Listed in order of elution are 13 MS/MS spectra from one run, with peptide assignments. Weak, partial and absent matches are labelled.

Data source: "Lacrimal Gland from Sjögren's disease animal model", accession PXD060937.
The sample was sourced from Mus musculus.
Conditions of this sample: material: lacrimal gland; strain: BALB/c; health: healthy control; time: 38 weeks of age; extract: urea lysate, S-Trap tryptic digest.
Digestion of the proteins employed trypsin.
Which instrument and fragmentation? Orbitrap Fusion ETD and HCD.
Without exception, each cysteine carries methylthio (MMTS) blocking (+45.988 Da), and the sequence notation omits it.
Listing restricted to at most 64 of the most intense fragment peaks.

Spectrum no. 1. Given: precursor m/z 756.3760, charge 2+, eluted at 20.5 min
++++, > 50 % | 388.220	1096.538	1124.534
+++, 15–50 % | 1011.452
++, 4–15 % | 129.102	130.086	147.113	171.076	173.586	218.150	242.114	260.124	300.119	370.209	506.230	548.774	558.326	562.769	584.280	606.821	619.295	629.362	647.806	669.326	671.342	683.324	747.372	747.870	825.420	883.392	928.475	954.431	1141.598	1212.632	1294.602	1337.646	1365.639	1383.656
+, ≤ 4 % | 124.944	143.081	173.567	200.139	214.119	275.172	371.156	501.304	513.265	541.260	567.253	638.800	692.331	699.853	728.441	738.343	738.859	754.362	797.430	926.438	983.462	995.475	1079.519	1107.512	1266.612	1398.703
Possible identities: unknown
Observed mass: 1510.737 Da

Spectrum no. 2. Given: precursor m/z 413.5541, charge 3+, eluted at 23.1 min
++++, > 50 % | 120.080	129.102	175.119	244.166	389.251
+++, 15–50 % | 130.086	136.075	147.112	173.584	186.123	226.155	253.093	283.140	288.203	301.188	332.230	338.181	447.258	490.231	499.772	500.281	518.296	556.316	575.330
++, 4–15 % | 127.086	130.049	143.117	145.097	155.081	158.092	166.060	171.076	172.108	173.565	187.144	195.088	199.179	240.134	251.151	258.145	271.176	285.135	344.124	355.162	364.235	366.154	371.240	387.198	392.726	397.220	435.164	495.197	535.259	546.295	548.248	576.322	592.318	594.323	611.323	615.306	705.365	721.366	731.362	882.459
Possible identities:
  LIHGGNEETLR (0.95)
PTMs: none; Matched intensity: 24%; Observed mass: 1237.640 Da; Order taken from the database: L1-H3, G4-N6
Ions assigned:
y1-NH3	158.09
y1	175.12
y3-H2O(2+)	186.12
a2	199.18
y2-NH3	271.18
y2	288.20
b3	364.24
int(HGGN)	366.15
y3-H2O	371.24
y3	389.25
y4-H2O	500.28
y4	518.30
b6	592.32
b7	721.37

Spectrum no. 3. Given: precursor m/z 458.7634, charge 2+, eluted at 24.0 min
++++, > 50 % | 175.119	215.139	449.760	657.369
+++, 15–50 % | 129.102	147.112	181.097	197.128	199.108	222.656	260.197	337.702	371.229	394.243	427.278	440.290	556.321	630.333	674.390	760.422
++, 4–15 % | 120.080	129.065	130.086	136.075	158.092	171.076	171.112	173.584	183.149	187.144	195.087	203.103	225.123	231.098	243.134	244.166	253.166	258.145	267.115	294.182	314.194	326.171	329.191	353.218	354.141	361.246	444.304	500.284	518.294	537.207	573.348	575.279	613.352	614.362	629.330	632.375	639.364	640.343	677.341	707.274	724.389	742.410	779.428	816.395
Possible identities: unknown
Observed mass: 915.512 Da

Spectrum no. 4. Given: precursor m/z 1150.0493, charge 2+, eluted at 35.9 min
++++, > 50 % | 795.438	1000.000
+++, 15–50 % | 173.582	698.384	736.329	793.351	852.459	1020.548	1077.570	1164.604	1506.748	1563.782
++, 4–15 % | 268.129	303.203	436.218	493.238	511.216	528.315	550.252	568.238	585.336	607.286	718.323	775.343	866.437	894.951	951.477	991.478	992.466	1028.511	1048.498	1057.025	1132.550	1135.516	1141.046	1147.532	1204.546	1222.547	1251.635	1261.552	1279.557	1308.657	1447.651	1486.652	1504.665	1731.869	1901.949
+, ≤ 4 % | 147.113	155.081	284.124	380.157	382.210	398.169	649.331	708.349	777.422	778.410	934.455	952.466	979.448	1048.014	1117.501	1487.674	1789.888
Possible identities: no reliable match
Observed mass: 2298.084 Da

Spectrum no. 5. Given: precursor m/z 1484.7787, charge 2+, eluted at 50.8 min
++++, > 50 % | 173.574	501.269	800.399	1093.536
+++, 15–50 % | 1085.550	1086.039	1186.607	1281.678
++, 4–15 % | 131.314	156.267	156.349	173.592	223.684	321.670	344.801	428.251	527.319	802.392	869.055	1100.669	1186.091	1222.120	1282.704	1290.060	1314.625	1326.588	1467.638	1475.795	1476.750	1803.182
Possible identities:
  VSAVAVAPTSVHSSVGHTPIATVPAMPQEK (0.60)
Observed mass: 2967.543 Da
Ions assigned:
b5	428.25
y4	501.27
b6	527.32
y7	800.40
y12	1281.68
p-H2O(2+)	1475.80

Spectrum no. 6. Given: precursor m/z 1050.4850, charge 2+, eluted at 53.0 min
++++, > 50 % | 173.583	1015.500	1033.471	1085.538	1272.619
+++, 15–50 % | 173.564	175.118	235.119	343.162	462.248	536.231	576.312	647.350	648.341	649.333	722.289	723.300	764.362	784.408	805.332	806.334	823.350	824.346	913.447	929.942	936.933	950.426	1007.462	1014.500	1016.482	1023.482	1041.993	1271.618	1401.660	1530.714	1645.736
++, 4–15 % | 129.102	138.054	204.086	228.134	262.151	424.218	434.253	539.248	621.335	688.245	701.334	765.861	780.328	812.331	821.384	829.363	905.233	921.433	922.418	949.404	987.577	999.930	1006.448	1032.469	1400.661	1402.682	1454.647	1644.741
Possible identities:
  LDNLDEEWATEHASQVSR (0.95)
PTMs: none; Matched intensity: 28%; Observed mass: 2098.955 Da; Order taken from the database: L1-N3, D5-E6, S14-V16
Ions assigned:
y1	175.12
y2	262.15
b3	343.16
y5	576.31
y6	647.35
y7	784.41
b7-NH3	812.33
b7	829.36
y8	913.45
y9	1014.50
y9 isotope	1015.50
y10	1085.54
y11	1271.62
y12	1400.66
y14	1644.74

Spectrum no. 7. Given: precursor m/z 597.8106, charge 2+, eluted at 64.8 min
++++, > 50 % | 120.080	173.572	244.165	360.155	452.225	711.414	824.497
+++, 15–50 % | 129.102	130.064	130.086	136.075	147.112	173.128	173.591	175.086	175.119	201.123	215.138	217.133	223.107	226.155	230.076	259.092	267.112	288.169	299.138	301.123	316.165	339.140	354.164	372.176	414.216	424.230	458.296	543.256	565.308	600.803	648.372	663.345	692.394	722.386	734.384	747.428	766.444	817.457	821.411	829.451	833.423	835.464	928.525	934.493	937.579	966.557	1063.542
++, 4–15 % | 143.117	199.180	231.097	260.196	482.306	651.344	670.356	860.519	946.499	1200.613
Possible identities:
  NDAFVPFSIGK (0.90)
PTMs: none; Matched intensity: 18%; Observed mass: 1193.607 Da; Order taken from the database: N1-D2, A3-F4, P6-G10
Ions assigned:
immonium F	120.08
y1-H2O	129.10
y1-NH3	130.09
y1	147.11
b2	230.08
y6	648.37
y7	747.43
y10-NH3	1063.54

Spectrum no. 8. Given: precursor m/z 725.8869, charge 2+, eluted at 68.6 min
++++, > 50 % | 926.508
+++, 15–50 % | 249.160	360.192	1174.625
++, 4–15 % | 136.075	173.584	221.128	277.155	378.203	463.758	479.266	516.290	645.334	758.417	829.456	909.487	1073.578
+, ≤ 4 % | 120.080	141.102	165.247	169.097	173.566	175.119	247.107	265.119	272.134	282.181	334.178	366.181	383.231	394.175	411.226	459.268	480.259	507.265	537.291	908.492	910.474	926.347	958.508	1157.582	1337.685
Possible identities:
  IYTFPALEGGLNR (0.99)
PTMs: none; Matched intensity: 91%; Observed mass: 1449.759 Da; Order taken from the database: G10-N12
Ions assigned:
immonium F	120.08
immonium Y	136.08
int(PA-CO)	141.10
int(PA)	169.10
y1	175.12
int(YT-H2O)	247.11
a2	249.16
int(YT)	265.12
y2-NH3	272.13
b2	277.16
int(PAL)	282.18
b3-H2O	360.19
b3	378.20
int(PALE)	411.23
y4	459.27
y9(2+)	463.76
b4-H2O	507.27
y5	516.29
y10(2+)	537.29
y6	645.33
y7	758.42
y8	829.46
y9-H2O	908.49
y9-NH3	909.49
y9	926.51
y10	1073.58
y11	1174.63
y12	1337.69

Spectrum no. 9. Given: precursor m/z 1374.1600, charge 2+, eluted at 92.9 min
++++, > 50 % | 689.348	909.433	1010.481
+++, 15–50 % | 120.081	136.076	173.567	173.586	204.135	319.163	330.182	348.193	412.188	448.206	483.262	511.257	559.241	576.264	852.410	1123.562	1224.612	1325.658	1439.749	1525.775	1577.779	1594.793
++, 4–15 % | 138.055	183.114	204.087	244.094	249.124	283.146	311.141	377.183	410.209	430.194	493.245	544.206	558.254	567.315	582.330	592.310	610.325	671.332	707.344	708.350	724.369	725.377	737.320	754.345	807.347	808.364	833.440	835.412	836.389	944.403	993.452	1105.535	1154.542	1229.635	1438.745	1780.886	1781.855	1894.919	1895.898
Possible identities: unknown
Observed mass: 2746.305 Da

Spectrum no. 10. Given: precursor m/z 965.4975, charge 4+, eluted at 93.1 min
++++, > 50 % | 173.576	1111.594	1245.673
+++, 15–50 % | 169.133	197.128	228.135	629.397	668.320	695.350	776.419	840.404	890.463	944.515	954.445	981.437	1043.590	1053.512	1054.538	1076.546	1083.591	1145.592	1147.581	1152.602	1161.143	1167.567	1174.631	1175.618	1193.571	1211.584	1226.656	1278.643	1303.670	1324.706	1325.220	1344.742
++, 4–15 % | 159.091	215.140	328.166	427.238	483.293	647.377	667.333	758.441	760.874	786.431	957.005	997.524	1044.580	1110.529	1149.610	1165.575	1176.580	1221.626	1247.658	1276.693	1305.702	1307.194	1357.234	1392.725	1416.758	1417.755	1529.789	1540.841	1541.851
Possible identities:
  ELANHFQNVGTPVMVGGGVLAHTILGVAWNETTGQIK (0.90)
PTMs: none; Matched intensity: 41%; Observed mass: 3857.961 Da; Order taken from the database: E1-Q7, P12-V13, G16-T23, T32-K37
Ions assigned:
immonium W	159.09
a2	215.14
int(GVA)	228.14
int(PVMV)	427.24
y6	647.38
b13-H2O(2+)	695.35
b14-H2O(2+)	760.87
y7	776.42
b7	840.40
y8	890.46
b8	954.45
b9	1053.51
y9	1076.55
b10	1110.53
y22(2+)	1111.59
y10	1147.58
y23(2+)	1161.14
b23(2+)	1165.58
b11-H2O	1193.57
b11	1211.58
y24(2+)	1226.66
y12	1303.67
b26(2+)	1307.19
y26(2+)	1324.71
y13	1416.76
y13 isotope	1417.76

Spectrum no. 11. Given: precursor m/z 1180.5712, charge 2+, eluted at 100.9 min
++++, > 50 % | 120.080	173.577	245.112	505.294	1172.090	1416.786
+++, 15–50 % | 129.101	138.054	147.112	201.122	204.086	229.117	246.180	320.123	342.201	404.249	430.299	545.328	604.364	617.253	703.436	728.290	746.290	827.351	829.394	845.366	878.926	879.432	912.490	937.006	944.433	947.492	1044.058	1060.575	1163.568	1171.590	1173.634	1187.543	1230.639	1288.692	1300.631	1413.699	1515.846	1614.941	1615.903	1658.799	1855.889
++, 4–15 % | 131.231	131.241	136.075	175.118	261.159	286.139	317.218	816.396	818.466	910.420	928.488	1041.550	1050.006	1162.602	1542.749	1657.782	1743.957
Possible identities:
  THM(ox)FNFTSGFKVDGVMDLGIK (0.45)
Observed mass: 2359.128 Da
Ions assigned:
immonium F	120.08
y1-H2O	129.10
y1	147.11
y3	317.22
y4	430.30
y5	545.33
y9	947.49
p-H2O(2+)	1171.59
p-H2O(2+) isotope	1172.09
Likely interfering peptide: GTDSGAQEVVKDILEDVVTSAVK (2+), giving y2 246.18, y4 404.25, y5 505.29, y6 604.36, b7 617.25, y7 703.44, b8 746.29, b9 845.37, b10 944.43, b12 1187.54, y12 1288.69, b13 1300.63, y13 1416.79, b16 1657.78

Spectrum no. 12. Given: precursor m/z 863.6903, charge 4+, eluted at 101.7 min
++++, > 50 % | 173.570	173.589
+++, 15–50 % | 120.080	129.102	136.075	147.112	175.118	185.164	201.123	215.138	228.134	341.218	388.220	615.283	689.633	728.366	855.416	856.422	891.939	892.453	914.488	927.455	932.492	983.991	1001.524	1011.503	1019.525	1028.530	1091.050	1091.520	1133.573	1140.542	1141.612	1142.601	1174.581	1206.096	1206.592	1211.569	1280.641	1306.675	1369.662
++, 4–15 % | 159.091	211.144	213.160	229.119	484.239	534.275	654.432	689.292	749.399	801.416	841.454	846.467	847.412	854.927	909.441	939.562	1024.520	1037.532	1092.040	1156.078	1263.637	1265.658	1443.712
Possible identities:
  IVQVAQAMSLTEDVLAAALADHLPEDKWSSDK (0.90)
PTMs: none; Matched intensity: 27%; Observed mass: 3450.732 Da; Order taken from the database: I1-V2, V4-M8, S9-L10, T11-E12, D13-V14, A18-L23, P24-D31
Ions assigned:
y1-H2O	129.10
y1	147.11
immonium W	159.09
a2	185.16
b2	213.16
b3	341.22
b8	841.45
y15-H2O(2+)	847.41
y15(2+)	856.42
y16(2+)	891.94
y17(2+)	927.46
y18(2+)	983.99
y19-H2O(2+)	1024.52
y20(2+)	1091.05
y9	1091.52
y22(2+)	1206.10
y22(2+) isotope	1206.59
b13-NH3	1369.66

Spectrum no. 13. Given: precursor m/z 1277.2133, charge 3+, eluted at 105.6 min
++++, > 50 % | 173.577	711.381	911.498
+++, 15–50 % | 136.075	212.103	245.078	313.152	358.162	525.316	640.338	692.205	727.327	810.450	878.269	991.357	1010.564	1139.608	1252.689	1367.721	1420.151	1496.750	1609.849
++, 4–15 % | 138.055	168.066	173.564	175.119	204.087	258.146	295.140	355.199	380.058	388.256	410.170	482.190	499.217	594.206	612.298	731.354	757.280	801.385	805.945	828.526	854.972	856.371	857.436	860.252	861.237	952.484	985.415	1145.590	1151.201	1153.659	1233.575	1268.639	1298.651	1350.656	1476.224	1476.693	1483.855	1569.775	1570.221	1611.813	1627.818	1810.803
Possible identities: no confident match
Observed mass: 3828.618 Da